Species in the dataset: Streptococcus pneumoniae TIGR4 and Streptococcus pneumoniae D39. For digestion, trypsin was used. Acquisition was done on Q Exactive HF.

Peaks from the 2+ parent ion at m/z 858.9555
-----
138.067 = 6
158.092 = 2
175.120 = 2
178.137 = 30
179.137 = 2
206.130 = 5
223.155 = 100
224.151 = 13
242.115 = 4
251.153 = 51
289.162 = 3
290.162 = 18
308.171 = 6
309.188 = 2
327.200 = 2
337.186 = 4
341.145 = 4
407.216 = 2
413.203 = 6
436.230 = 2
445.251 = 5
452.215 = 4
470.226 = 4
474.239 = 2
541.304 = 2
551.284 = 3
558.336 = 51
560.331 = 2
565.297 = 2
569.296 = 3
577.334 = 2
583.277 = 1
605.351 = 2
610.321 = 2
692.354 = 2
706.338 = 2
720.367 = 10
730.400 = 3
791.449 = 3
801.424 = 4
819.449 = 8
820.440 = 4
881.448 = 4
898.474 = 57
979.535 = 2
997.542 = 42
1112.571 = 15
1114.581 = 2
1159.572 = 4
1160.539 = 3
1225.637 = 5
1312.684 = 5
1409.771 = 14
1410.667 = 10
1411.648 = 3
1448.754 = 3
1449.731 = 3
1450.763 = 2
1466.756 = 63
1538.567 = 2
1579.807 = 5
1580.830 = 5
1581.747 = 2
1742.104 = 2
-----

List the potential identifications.
HIGPSLDVPAGDIGVGGR
Estimated probability: 0.99

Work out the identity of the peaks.
158.092 y(1)-NH3 | 175.120 y(1) | 223.155 a(2) | 242.115 internal GPS | 251.153 b(2) | 289.162 y(3) | 290.162 b(3)-H2O | 308.171 b(3) | 327.200 internal IGVG | 341.145 internal PAGD | 413.203 internal PSLD | 445.251 y(5) | 474.239 b(5)-H2O | 541.304 y(6)-NH3 | 558.336 y(6) | 720.367 b(7) | 801.424 y(9) | 881.448 y(10)-NH3 | 898.474 y(10) | 979.535 y(11)-H2O | 997.542 y(11) | 1112.571 y(12) | 1159.572 b(12) | 1312.684 y(14) | 1448.754 y(16)-H2O | 1449.731 y(16)-NH3 | 1466.756 y(16)

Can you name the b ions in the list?
b2, b3, b7 and b12.

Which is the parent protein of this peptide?
Glutamate dehydrogenase (gdhA, A0A0H2ZR49, Streptococcus pneumoniae), residues 158 to 175.